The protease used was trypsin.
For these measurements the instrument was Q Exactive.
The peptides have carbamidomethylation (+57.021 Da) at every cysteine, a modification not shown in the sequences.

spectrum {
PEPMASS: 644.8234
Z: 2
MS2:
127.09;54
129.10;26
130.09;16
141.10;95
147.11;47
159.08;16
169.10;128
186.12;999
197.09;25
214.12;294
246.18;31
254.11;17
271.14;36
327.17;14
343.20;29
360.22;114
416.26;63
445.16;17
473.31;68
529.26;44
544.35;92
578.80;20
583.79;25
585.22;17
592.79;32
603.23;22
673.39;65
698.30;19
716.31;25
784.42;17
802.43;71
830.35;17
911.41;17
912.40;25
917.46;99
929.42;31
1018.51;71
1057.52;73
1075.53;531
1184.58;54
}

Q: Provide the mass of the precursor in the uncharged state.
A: The calculation (m/z − 1.00728) × 2 returns 1287.632 Da.

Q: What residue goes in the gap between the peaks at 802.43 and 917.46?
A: Between the peaks lies a gap of 115.03, matching aspartate (D), for which the residue mass is 115.03.

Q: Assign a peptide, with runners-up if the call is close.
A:
#1 NVGTDEEALNVK 99%

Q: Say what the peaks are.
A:
m/z 186.12: a_2
m/z 1075.53: y_10
m/z 214.12: b_2
m/z 360.22: y_3
m/z 917.46: y_8
m/z 544.35: y_5
m/z 1057.52: y_10-18
m/z 1018.51: y_9
m/z 802.43: y_7
m/z 473.31: y_4
m/z 673.39: y_6
m/z 147.11: y_1
m/z 529.26: y_10-18^2+
m/z 271.14: b_3
m/z 929.42: b_9
m/z 246.18: y_2
m/z 343.20: y_3-17
m/z 129.10: y_1-18
m/z 197.09: b_2-17
m/z 912.40: b_9-17
m/z 578.80: y_11-18^2+
m/z 254.11: b_3-17
m/z 911.41: b_9-18
m/z 784.42: y_7-18
m/z 445.16: int. DEEA
m/z 130.09: y_1-17
m/z 159.08: int. GT

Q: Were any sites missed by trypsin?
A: None present.

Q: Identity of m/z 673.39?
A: Identity of m/z 673.39: y_6 - the last 6 residues (EALNVK), charge 1+.